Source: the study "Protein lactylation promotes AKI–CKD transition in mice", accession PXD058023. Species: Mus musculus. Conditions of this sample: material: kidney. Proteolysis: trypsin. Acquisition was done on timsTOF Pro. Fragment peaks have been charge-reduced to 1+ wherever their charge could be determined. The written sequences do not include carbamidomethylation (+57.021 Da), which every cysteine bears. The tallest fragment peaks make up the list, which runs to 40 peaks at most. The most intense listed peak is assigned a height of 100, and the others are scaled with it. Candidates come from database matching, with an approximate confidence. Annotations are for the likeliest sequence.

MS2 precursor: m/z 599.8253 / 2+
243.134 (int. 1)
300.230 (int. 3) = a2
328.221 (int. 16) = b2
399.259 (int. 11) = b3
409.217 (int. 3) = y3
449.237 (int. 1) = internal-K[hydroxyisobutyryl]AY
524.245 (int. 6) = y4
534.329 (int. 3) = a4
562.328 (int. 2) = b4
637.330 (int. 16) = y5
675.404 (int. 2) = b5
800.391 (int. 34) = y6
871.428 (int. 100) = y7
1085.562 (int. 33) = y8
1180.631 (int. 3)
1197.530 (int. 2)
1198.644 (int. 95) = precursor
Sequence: IK[hydroxyisobutyryl]AYIDSFR, 0.90
Formula: C56H87N13O16; Calculated mass: 1197.6394 Da; Matched intensity: 98%; Bond coverage: 6 of 8; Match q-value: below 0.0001; Source protein: Aspartate--tRNA ligase, cytoplasmic (Dars1, Q922B2); Residues: 452-460